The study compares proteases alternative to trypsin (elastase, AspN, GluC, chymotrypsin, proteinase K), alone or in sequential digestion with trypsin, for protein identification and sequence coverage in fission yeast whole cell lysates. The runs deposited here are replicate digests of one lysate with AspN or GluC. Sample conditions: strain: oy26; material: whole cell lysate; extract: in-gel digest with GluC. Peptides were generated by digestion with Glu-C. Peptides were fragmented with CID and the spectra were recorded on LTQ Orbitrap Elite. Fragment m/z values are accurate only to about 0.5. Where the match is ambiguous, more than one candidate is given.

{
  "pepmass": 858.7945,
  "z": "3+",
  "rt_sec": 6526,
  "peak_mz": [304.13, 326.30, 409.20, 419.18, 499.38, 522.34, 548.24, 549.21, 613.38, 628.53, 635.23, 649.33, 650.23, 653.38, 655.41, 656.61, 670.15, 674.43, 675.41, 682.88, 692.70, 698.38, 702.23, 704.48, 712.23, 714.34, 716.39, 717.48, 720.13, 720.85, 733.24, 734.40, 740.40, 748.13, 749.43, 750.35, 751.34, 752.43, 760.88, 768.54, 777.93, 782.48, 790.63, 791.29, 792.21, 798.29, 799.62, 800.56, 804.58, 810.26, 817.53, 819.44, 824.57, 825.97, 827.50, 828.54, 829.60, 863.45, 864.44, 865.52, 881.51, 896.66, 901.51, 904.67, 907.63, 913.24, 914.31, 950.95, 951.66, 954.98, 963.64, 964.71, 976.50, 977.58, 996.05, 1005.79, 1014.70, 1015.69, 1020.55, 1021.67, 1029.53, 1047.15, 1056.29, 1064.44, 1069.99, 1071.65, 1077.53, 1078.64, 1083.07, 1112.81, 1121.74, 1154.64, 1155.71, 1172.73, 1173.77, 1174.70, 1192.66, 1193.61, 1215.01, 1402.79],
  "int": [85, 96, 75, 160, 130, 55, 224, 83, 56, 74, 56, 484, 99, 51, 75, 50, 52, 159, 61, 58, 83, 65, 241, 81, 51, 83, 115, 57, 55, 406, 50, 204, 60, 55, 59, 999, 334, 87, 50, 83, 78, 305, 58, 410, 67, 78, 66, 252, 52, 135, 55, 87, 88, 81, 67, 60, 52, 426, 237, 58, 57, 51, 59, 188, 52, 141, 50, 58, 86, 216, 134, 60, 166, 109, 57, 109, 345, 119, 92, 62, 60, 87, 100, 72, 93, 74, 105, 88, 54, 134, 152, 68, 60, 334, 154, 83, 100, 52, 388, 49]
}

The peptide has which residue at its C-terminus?
E, that is, glutamate.

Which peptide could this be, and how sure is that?
FEQLGVKVLGTPIDTIITTEDRE (confidence 0.99)

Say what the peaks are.
304.13 is y2 +RE | 419.18 is y3 +D | 548.24 is y4 +E | 649.33 is y5 +T | 750.35 is y6 +T | 863.45 is y7 +I | 976.50 is y8 +I | 1077.53 is y9 +T | 1192.66 is y10 +D | 653.38 is y11++ +I | 1402.79 is y12 +P | 702.23 is y12++ | 674.43 is b6 | 901.51 is b8 +KV | 1071.65 is b10 +LG | 1172.73 is b11 +T | 749.43 is b14++ +PID | 913.24 is b17++ +TII | 963.64 is b18++ +T | 549.21 is y4 M+1 | 650.23 is y5 M+1 | 675.41 is b6 M+1 | 751.34 is y6 M+1 | 864.44 is y7 M+1 | 977.58 is y8 M+1 | 1173.77 is b11 M+1 | 1193.61 is y10 M+1

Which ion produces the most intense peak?
The ion at m/z 750.35 is y6, corresponding to the last 6 residues (TTEDRE), charge 1+.